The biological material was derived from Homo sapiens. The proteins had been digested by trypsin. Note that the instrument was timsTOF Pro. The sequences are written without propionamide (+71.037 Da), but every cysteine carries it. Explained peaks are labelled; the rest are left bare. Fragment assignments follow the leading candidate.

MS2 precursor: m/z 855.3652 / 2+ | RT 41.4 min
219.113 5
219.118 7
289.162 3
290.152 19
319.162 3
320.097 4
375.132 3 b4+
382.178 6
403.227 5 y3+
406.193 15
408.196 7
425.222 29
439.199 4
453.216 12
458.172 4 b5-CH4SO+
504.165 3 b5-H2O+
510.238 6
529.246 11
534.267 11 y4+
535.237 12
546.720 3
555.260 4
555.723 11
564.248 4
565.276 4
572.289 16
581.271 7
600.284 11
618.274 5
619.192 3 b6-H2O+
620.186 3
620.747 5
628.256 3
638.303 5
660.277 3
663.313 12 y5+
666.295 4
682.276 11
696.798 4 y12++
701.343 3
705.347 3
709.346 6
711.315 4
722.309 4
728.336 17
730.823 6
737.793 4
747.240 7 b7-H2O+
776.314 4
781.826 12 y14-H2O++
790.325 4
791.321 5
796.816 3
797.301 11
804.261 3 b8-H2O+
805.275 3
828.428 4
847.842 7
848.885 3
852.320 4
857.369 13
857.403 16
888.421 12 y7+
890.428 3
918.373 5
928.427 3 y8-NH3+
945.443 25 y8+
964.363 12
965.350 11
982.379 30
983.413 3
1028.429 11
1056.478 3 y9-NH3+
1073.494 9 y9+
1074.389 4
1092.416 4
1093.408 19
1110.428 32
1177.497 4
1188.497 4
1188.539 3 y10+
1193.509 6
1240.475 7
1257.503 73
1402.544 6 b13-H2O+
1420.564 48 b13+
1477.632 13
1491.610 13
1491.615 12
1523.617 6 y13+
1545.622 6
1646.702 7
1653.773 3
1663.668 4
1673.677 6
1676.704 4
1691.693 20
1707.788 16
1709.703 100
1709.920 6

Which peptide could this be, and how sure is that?
EGMGM[+15.9949]DQGPQEMIDR (confidence 90%)

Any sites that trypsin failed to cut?
No, none.